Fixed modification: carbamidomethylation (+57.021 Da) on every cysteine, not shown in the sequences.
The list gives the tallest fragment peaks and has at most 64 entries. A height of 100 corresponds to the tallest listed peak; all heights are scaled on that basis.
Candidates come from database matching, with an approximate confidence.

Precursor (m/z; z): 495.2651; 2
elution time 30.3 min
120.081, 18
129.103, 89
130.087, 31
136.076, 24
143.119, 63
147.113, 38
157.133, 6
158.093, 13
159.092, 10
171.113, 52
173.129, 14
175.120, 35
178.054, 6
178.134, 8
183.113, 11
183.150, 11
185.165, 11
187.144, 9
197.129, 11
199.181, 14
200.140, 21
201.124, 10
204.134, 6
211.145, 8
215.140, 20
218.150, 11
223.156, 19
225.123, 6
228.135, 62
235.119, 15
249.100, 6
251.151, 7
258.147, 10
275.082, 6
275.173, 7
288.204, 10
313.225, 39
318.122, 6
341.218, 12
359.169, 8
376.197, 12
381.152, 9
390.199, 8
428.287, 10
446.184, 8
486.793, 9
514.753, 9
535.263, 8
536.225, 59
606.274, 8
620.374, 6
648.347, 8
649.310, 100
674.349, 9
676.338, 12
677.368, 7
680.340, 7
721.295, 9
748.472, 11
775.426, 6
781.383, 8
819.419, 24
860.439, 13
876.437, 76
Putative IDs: {"LGGLICNSR": "possible", "LGGIICNSR": "possible"}
Observed mass: 988.516 Da
Fragment ions under the best match:
- y1+ +R, 175.120
- y3+ +NS, 376.197
- y4+ +C, 536.225
- y5+ +I, 649.310
- y7+ +GL, 819.419
- y8+ +G, 876.437
- b2+ +LG, 171.113
- b3+ +G, 228.135
- b4+ +L, 341.218
- y1-NH3+, 158.093
- y3-NH3+, 359.169
- a2+, 143.119
- a3+, 200.140
- a4+, 313.225
- int CN, 275.082

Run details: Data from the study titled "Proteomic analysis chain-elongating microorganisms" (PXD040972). Sample details: organism: Clostridium kluyveri-dominated enrichment culture; material: cell pellet; medium: mineral medium. The protein sample was treated with trypsin for digestion. Spectra were acquired by HCD fragmentation; the instrument was Q Exactive.